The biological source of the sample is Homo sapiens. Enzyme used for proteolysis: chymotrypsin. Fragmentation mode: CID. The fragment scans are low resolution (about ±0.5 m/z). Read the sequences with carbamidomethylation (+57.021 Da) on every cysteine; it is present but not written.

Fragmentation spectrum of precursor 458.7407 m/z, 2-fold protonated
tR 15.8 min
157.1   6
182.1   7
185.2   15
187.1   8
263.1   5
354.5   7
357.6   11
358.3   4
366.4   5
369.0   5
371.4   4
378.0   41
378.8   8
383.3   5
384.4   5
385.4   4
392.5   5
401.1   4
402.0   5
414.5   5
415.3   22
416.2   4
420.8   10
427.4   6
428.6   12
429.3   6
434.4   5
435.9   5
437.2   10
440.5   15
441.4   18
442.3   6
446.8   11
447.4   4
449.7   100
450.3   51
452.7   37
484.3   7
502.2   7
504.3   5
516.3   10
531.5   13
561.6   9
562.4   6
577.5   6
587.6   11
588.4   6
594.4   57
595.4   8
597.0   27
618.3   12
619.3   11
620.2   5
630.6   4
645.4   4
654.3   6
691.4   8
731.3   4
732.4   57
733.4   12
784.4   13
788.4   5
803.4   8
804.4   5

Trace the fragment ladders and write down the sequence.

Precursor neutral mass is 915.467 Da (m/z 458.7407, charge state 2+).

y series | from C-terminus | start H2O + H+ (19.018):
y 415.3: +396.3 = a gap, left open
y 516.3: +101.0 = T
y 645.4: +129.1 = E
y 732.4: +87.0 = S
y 803.4: +71.0 = A
Beyond the last y ion, up to the whole peptide (MH+): 113.1 = L/I

b ladder as read from the N-terminus, with a proton (1.007) as the base:
b2 185.2: +184.2 = a gap that fits A + L/I, or P + S (order open)
b 502.2: +317.0 = a gap that fits M + W (order open)
b 784.4: +282.2 = a gap, left open
MH+ minus water minus the last b ion: 114.1 = N

These singly charged ions give only part of the sequence: LASET<gap 282.2>N. I and L are not distinguished.

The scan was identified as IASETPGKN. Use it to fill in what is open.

282.2: PGK, 282.169 by calculation
The whole peptide comes to 915.466 Da, against 915.467 measured.

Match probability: 99%
Matched peaks:
157.1 → a2
185.2 → b2
383.3 → b4-H2O
415.3 → y4
416.2 → y4 isotope
449.7 → p-H2O++
484.3 → b5-H2O
502.2 → b5
516.3 → y5
645.4 → y6
732.4 → y7
733.4 → y7 isotope
784.4 → b8
803.4 → y8
804.4 → y8 isotope